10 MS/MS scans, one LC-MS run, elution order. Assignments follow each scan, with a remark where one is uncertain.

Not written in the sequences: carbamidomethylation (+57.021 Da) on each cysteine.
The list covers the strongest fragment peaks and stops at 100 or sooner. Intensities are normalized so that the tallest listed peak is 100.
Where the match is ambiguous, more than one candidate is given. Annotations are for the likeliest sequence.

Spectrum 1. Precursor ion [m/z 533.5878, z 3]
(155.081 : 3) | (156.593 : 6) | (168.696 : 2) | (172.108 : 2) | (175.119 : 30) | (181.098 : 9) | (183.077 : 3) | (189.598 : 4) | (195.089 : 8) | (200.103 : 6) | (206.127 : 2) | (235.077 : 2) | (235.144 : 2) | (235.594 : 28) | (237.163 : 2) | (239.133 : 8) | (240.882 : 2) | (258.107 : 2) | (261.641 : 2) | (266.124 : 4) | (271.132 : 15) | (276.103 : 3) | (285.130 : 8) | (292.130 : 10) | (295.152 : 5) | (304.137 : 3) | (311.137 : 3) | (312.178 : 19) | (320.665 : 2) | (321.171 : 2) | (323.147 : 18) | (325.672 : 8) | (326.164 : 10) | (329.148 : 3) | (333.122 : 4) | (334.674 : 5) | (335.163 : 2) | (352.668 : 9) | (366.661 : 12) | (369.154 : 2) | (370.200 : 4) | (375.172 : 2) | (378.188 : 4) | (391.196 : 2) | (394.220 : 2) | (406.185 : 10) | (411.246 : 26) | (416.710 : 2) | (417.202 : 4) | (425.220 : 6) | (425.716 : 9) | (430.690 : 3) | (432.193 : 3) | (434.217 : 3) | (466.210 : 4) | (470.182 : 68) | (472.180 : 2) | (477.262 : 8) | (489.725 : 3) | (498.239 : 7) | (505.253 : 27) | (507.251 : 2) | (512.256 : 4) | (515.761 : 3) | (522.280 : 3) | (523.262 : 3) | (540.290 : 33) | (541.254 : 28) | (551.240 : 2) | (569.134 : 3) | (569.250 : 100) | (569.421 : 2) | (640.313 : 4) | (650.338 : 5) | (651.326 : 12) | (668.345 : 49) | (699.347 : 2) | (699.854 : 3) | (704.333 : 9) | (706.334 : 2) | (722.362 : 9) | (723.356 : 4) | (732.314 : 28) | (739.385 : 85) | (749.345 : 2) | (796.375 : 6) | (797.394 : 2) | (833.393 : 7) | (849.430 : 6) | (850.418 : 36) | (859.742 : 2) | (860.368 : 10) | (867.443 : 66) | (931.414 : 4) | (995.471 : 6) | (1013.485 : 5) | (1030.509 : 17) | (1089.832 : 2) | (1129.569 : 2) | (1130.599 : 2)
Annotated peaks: 156.593 [y2(2+)], 172.108 [QA-CO internal], 175.119 [y1], 195.089 [b2], 200.103 [QA internal], 206.127 [y3(2+)], 235.594 [b5(2+)], 258.107 [QE internal], 261.641 [y4-H2O(2+)], 266.124 [b3], 276.103 [AGM[+15.9949] internal], 285.130 [b6(2+)], 292.130 [YQ internal], 295.152 [y2-NH3], 311.137 [AQE-H2O internal], 312.178 [y2], 323.147 [b4], 325.672 [y5-H2O(2+)], 326.164 [y5-NH3(2+)], 329.148 [AQE internal], 333.122 [GAGM[+15.9949] internal], 334.674 [y5(2+)], 366.661 [b7(2+)], 370.200 [y6(2+)], 375.172 [AGM[+15.9949]V internal], 391.196 [VYQ internal], 394.220 [y3-NH3], 406.185 [b5-CH4SO], 411.246 [y3], 425.220 [y7-H2O(2+)], 425.716 [y7-NH3(2+)], 430.690 [b8(2+)], 466.210 [b9(2+)], 470.182 [b5], 505.253 [b6-CH4SO], 512.256 [precursor-CH4SO(3+)], 515.761 [y8(2+)], 522.280 [y4-H2O], 523.262 [y4-NH3], 540.290 [y4], 541.254 [a6], 551.240 [b6-H2O], 569.250 [b6], 650.338 [y5-H2O], 651.326 [y5-NH3], 668.345 [y5], 722.362 [y6-NH3], 732.314 [b7], 739.385 [y6], 796.375 [b8-CH4SO], 849.430 [y7-H2O], 850.418 [y7-NH3], 860.368 [b8], 867.443 [y7], 931.414 [b9], 995.471 [b10-CH4SO], 1013.485 [y8-NH3], 1030.509 [y8], 1129.569 [y9]
Candidates, best first:
#1 HGAGM[+15.9949]VYQAQEVHR	secure, 99%

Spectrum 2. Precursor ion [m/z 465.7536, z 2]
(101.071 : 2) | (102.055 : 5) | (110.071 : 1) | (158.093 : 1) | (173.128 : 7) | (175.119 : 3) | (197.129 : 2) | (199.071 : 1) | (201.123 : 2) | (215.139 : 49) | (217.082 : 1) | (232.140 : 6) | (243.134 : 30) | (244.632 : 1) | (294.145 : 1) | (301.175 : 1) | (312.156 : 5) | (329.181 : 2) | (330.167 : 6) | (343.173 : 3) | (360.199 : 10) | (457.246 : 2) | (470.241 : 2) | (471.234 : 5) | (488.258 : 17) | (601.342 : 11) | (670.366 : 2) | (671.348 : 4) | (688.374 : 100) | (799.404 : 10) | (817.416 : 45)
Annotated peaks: 101.071 [immonium Q], 102.055 [immonium E], 158.093 [y1-NH3], 173.128 [SL-CO internal], 175.119 [y1], 199.071 [ES-H2O internal], 201.123 [SL internal], 215.139 [a2], 217.082 [ES internal], 232.140 [y2], 243.134 [b2], 244.632 [y4(2+)], 301.175 [y5(2+)], 312.156 [b3-H2O], 329.181 [SLQ internal], 330.167 [b3], 343.173 [y3-NH3], 360.199 [y3], 457.246 [precursor-NH3(2+)], 471.234 [y4-NH3], 488.258 [y4], 601.342 [y5], 670.366 [y6-H2O], 671.348 [y6-NH3], 688.374 [y6], 799.404 [y7-H2O], 817.416 [y7]
Candidates, best first:
#1 IESLQQGR	secure, 99%

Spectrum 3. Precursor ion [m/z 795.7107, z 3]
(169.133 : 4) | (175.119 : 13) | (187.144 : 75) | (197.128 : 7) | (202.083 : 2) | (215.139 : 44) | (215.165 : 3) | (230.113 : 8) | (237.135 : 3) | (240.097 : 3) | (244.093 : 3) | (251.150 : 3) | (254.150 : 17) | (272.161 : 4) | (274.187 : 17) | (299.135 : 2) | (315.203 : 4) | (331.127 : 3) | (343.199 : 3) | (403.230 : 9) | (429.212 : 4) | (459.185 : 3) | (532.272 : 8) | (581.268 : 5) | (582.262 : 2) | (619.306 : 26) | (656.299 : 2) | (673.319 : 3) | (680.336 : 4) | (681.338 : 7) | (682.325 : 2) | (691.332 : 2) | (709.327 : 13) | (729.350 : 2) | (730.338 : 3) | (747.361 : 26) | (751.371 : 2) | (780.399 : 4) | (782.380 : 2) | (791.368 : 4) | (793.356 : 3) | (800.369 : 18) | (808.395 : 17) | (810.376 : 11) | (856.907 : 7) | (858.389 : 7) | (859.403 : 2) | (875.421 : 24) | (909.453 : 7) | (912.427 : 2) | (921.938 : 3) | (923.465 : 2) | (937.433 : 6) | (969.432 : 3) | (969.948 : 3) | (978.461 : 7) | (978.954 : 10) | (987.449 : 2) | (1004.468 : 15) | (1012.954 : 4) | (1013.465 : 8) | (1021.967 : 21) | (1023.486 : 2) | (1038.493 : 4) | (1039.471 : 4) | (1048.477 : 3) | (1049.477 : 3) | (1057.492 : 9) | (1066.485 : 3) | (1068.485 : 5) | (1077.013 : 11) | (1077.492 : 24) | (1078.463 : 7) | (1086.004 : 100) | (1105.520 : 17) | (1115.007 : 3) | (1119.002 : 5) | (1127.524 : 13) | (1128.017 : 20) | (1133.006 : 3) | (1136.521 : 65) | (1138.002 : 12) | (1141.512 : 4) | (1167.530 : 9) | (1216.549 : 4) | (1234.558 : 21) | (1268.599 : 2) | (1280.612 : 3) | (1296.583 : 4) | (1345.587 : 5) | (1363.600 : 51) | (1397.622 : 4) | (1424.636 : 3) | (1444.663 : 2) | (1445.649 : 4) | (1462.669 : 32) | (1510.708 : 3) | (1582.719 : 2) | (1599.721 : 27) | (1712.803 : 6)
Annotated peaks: 175.119 [y1], 187.144 [a2], 197.128 [b2-H2O], 202.083 [SN internal], 215.139 [b2], 230.113 [TGA internal], 237.135 [HV internal], 244.093 [NE internal], 251.150 [LH internal], 254.150 [b3-H2O], 272.161 [b3], 274.187 [y2], 315.203 [a4], 331.127 [SNE internal], 343.199 [b4], 403.230 [y3], 429.212 [y7-H2O(2+)], 532.272 [y4], 619.306 [y5], 656.299 [b7-NH3], 673.319 [b7], 682.325 [b13-H2O(2+)], 691.332 [b13(2+)], 729.350 [y6-H2O], 730.338 [y6-NH3], 747.361 [y6], 791.368 [y13-H2O(2+)], 800.369 [y13(2+)], 856.907 [y14(2+)], 858.389 [y7-NH3], 875.421 [y7], 912.427 [y15-H2O(2+)], 923.465 [b9], 969.948 [y16-NH3(2+)], 978.461 [y16(2+)], 978.954 [y16(2+)+i], 987.449 [y8-NH3], 1004.468 [y8], 1012.954 [y17-H2O(2+)], 1013.465 [y17-NH3(2+)], 1021.967 [y17(2+)], 1048.477 [y18-H2O(2+)], 1057.492 [y18(2+)], 1077.492 [y19-NH3(2+)], 1086.004 [y19(2+)], 1105.520 [y9], 1127.524 [y20-H2O(2+)], 1128.017 [y20-NH3(2+)], 1136.521 [y20(2+)], 1216.549 [y10-H2O], 1234.558 [y10], 1280.612 [b12], 1345.587 [y11-H2O], 1363.600 [y11], 1444.663 [y12-H2O], 1445.649 [y12-NH3], 1462.669 [y12], 1510.708 [b14], 1582.719 [y13-NH3], 1599.721 [y13], 1712.803 [y14]
Candidates, best first:
#1 ITGASNELHVEETEQQSEEVR	secure, 99%

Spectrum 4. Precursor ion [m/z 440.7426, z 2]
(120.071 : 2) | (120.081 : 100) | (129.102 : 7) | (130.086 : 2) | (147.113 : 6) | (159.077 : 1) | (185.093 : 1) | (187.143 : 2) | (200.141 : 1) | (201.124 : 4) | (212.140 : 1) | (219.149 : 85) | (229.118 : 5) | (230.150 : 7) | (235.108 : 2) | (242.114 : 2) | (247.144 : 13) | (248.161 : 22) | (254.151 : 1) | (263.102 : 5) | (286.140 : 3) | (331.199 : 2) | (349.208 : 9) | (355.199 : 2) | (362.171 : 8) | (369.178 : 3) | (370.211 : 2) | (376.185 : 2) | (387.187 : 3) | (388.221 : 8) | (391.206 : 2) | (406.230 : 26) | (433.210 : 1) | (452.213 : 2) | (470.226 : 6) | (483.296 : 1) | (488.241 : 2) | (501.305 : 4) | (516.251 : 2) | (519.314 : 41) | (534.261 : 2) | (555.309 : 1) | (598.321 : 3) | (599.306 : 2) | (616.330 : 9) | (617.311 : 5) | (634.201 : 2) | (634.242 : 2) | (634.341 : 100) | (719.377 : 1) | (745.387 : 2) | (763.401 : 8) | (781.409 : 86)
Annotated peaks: 120.081 [immonium F], 129.102 [y1-H2O], 130.086 [y1-NH3], 147.113 [y1], 159.077 [GT internal], 201.124 [DL-CO internal], 219.149 [a2], 229.118 [DL internal], 230.150 [y2-H2O], 235.108 [FD-CO internal], 247.144 [b2], 248.161 [y2], 263.102 [FD internal], 286.140 [DLG internal], 331.199 [y3-H2O], 349.208 [y3], 362.171 [b3], 376.185 [FDL internal], 387.187 [DLGT internal], 388.221 [y4-H2O], 391.206 [y7(2+)], 406.230 [y4], 433.210 [FDLG internal], 501.305 [y5-H2O], 519.314 [y5], 616.330 [y6-H2O], 617.311 [y6-NH3], 634.341 [y6], 763.401 [y7-H2O], 781.409 [y7]
Candidates, best first:
#1 VFDLGTTK	secure, 99%

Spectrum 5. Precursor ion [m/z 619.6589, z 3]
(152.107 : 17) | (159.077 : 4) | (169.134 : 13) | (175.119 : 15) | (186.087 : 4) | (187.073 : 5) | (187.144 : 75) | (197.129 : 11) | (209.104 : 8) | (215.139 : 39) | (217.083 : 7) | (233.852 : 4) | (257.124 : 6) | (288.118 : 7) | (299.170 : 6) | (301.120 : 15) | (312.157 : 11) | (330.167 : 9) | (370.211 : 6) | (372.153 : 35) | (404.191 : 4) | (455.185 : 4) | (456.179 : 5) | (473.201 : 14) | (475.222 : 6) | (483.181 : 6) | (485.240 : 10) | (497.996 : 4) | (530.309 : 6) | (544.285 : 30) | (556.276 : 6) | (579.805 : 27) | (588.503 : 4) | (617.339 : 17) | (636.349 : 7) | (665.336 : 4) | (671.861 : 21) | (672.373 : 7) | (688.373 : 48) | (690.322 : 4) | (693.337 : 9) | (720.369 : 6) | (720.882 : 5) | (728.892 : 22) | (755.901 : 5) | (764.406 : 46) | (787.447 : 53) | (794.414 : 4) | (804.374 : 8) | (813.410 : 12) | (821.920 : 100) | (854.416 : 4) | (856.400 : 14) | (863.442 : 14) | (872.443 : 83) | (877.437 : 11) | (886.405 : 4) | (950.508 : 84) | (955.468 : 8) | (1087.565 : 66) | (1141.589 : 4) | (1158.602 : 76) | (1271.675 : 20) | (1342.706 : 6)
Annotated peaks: 159.077 [AS internal], 175.119 [y1], 186.087 [AN internal], 187.073 [DA internal], 187.144 [a2], 197.129 [b2-H2O], 209.104 [AH internal], 215.139 [b2], 217.083 [TD internal], 257.124 [ANA internal], 288.118 [TDA internal], 299.170 [NAI internal], 312.157 [b3-H2O], 330.167 [b3], 370.211 [ANAI internal], 372.153 [DANA internal], 530.309 [y4], 544.285 [y9(2+)], 579.805 [y10(2+)], 617.339 [y5], 636.349 [y11(2+)], 671.861 [y12(2+)], 688.373 [y6], 720.369 [y13-NH3(2+)], 728.892 [y13(2+)], 755.901 [y14-NH3(2+)], 764.406 [y14(2+)], 787.447 [y7], 813.410 [y15-NH3(2+)], 821.920 [y15(2+)], 863.442 [y16-H2O(2+)], 872.443 [y16(2+)], 950.508 [y8], 1087.565 [y9], 1141.589 [y10-NH3], 1158.602 [y10], 1271.675 [y11], 1342.706 [y12]
Candidates, best first:
#1 LTDANAIAHYVASNQLR	secure, 99%

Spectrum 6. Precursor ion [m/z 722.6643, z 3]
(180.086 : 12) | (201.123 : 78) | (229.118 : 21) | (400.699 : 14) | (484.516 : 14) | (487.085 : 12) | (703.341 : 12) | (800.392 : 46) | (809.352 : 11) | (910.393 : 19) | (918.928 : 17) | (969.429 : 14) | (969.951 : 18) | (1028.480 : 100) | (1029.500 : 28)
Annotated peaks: 201.123 [a2], 229.118 [b2], 400.699 [y8(2+)], 703.341 [y7], 800.392 [y8], 910.393 [y17-NH3(2+)], 918.928 [y17(2+)], 969.429 [y18(2+)], 1028.480 [y10]
Candidates, best first:
#1 DLTDNDDVHIPMPGGDEGLR	probable, 90%

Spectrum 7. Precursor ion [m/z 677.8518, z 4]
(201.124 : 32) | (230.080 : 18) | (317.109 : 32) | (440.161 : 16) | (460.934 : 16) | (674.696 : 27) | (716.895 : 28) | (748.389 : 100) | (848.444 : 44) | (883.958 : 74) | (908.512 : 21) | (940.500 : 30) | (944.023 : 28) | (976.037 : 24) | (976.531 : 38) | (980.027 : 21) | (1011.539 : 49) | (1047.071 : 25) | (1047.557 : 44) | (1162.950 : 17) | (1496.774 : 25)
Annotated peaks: 201.124 [b2], 317.109 [SND internal], 674.696 [y19(3+)], 748.389 [y13(2+)], 848.444 [y15(2+)], 883.958 [y16(2+)], 940.500 [y17(2+)], 944.023 [y18-CH4SO(2+)], 976.037 [y18(2+)], 976.531 [y18(2+)+i], 1011.539 [y19(2+)], 1047.071 [y20(2+)]
Candidates, best first:
#1 ISNDWAAALASLPKEEHQM[+15.9949]VAIAAR	probable, 90%

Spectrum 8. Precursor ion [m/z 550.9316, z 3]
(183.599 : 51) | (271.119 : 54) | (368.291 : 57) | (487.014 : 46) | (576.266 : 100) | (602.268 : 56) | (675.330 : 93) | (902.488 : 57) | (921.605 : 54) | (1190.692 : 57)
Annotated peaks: 576.266 [y5], 602.268 [b5], 675.330 [y6]
Candidates, best first:
#1 MNQDLFNIVEENGK	uncertain, 60%

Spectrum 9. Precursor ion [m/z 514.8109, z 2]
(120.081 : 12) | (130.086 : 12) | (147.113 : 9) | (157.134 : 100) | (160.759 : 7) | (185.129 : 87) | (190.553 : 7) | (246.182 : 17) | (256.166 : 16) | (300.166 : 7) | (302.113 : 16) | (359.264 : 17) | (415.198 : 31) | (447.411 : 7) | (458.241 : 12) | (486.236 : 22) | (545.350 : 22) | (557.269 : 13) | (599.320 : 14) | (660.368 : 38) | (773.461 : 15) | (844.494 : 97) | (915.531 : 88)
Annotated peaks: 130.086 [y1-NH3], 147.113 [y1], 157.134 [a2], 185.129 [b2], 246.182 [y2], 256.166 [b3], 302.113 [DW internal], 359.264 [y3], 415.198 [IDW internal], 486.236 [AIDW internal], 545.350 [y4], 660.368 [y5], 773.461 [y6], 844.494 [y7], 915.531 [y8]
Candidates, best first:
#1 IAAIDWLVK	secure, 99%

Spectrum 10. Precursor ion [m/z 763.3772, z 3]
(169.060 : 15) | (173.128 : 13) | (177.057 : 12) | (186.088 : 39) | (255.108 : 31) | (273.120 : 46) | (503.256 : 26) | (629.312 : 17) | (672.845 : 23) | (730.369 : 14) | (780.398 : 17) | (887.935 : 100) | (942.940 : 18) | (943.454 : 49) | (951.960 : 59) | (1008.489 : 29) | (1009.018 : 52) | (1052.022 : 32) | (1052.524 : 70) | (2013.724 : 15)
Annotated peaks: 169.060 [b2-NH3], 186.088 [b2], 255.108 [b3-H2O], 273.120 [b3], 503.256 [y4], 672.845 [y11(2+)], 730.369 [y12(2+)], 887.935 [y15(2+)], 942.940 [y16-H2O(2+)], 943.454 [y16-NH3(2+)], 951.960 [y16(2+)], 1008.489 [y17(2+)], 1052.022 [y18(2+)], 1052.524 [y18(2+)+i]
Candidates, best first:
#1 ANSLQSEVDELRNTLDQAER	probable, 90%

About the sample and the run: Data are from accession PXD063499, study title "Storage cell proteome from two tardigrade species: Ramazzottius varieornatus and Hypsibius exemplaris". Species listed for the study: Ramazzottius varieornatus and Hypsibius exemplaris. Two tardigrade species with different desiccation tolerance were compared by proteomics of their isolated storage cells, aiming to identify protein differences that could explain the tolerance disparity. Storage cells were isolated from starved adult animals of each species. Recorded for this sample: material: storage cells; treatment: starved 48 h. The digestion used trypsin. Acquisition: HCD on Orbitrap Exploris 480.